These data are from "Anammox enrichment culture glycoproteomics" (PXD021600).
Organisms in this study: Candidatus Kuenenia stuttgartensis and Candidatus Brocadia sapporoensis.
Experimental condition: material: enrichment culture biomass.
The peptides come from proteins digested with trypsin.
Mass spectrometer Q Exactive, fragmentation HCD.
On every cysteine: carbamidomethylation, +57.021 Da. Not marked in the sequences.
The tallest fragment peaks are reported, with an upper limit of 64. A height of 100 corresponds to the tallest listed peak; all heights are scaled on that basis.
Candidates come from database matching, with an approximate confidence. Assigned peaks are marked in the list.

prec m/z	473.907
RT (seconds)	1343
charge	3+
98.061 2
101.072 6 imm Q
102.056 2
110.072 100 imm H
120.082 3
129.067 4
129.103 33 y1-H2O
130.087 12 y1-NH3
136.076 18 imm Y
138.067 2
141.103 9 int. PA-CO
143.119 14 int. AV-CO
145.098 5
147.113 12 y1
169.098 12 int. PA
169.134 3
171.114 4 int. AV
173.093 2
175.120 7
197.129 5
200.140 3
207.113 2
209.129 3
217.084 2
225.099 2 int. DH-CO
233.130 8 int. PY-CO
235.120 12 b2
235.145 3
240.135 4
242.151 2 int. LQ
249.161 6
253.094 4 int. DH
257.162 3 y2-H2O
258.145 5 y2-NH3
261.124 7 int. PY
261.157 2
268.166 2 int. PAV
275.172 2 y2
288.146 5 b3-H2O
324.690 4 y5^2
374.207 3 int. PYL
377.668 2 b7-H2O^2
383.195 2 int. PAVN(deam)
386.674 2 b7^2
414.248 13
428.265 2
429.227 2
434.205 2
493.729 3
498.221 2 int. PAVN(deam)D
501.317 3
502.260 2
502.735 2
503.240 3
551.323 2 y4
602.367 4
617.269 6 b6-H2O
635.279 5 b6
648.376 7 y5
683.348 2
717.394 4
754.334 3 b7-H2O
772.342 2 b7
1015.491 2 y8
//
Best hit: HPAVN(deam)DHPYLQK - 0.98
Modified residues: deamidation on N5
Molecular formula: C64H94N18O19
Matched intensity: 76%
Bond coverage: 7 of 11
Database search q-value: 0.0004
Source protein: Putative PQQ biosynthesis protein C (pqqC, Q1PYI1)
Measured neutral mass: 1418.699 Da